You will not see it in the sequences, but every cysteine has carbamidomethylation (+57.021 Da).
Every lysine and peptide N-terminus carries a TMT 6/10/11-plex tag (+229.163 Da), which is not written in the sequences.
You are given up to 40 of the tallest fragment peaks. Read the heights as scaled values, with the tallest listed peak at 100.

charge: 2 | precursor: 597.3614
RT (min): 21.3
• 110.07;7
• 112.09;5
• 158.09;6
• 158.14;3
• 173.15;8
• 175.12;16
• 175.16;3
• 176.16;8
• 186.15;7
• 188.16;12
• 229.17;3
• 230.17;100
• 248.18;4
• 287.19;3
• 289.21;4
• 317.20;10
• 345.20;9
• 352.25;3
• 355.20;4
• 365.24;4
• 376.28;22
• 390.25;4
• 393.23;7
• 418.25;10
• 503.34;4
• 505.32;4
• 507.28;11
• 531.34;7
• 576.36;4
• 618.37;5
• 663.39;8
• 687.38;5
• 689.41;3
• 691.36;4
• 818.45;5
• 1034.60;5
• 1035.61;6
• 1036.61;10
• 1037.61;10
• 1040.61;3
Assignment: STISAEK
P(correct): 0.99
Next best: none
Formula: C46[13C]8H94N10[15N]2O17
Error: +1.1 ppm
Cleavages seen: 6 of 6
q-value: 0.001
Species: Homo sapiens
Interpreted peaks: 376.28 -> y1, 505.32 -> y2, 576.36 -> y3, 663.39 -> y4, 317.20 -> b1, 418.25 -> b2, 531.34 -> b3, 618.37 -> b4, 689.41 -> b5, 818.45 -> b6, 289.21 -> a1, 390.25 -> a2, 503.34 -> a3, 230.17 -> whole tag

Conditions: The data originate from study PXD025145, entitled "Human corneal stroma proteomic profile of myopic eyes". Sample species: Homo sapiens. Experimental condition: run type: fraction series; material: corneal stroma tissue (surgical lenticule); clinical group: myopia; tmt channels: low myopia (3 pools) and high myopia (3 pools); fraction: fraction 5. The proteins had been digested by trypsin. These are HCD spectra acquired on Q Exactive.